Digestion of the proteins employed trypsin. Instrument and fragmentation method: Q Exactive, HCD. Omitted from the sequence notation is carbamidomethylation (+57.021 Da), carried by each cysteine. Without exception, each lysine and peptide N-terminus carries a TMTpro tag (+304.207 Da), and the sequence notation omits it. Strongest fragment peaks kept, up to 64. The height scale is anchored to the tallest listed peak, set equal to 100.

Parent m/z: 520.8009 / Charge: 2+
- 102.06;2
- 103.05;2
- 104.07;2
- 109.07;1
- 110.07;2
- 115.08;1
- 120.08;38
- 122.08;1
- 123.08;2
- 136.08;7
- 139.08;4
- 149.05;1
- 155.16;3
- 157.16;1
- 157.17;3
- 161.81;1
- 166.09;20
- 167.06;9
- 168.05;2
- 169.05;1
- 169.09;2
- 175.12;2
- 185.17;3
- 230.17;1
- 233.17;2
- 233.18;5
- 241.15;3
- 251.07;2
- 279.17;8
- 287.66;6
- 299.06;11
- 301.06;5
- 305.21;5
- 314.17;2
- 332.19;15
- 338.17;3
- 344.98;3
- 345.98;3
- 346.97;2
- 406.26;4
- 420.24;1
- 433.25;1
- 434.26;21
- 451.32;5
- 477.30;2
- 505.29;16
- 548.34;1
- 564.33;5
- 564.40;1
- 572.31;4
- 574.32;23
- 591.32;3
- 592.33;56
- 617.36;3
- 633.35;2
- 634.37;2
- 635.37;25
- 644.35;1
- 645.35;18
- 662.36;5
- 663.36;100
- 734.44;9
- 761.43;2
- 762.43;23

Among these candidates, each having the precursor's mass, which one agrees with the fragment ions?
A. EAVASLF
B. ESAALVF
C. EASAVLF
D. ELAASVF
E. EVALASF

C, which is EASAVLF.

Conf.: 98%
Peak assignments:
ion	m/z
y1+	166.09
y2+	279.17
b1+	434.26
b2+	505.29
b3+	592.33
b4+	663.36
b5+	762.43
b3-H2O+	574.32
b4-H2O+	645.35
a1+	406.26
a2+	477.30
a3+	564.33
a4+	635.37
a5+	734.44
immonium E	102.06
immonium F	120.08
cleaved tag	305.21